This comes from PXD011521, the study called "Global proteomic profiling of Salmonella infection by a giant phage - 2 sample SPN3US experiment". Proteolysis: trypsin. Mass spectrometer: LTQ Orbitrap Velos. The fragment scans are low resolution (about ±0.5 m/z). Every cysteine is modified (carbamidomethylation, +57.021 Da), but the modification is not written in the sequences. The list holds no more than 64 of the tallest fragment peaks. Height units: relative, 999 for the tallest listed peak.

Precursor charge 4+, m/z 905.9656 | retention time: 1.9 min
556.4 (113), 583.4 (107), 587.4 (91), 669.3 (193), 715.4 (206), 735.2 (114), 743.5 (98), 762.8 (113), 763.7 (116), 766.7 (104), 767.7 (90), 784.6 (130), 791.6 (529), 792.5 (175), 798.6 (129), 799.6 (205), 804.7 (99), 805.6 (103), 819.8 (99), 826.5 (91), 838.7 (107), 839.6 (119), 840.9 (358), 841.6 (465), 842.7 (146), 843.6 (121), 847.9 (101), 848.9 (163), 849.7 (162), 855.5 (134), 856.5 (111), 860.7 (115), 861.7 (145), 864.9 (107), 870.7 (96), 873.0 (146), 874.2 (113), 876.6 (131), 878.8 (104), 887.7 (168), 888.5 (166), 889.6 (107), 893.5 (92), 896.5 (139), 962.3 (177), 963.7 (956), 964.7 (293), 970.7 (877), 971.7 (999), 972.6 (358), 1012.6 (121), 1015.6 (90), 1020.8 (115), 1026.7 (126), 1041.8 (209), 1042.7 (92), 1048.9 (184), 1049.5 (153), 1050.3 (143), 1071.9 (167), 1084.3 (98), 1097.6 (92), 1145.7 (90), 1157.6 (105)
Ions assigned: y5 587.4, y6 715.4, y9 1026.7, y16++ 841.6, y18++ 963.7, y20++ 1048.9, b5 556.4, b6 669.3, b8 855.5, b16++ 791.6, b18++ 896.5
First choice: IIDTLIDAGADALELGIPFSDPLADGPTIQNANLR with an M+1 precursor (prob. 0.55)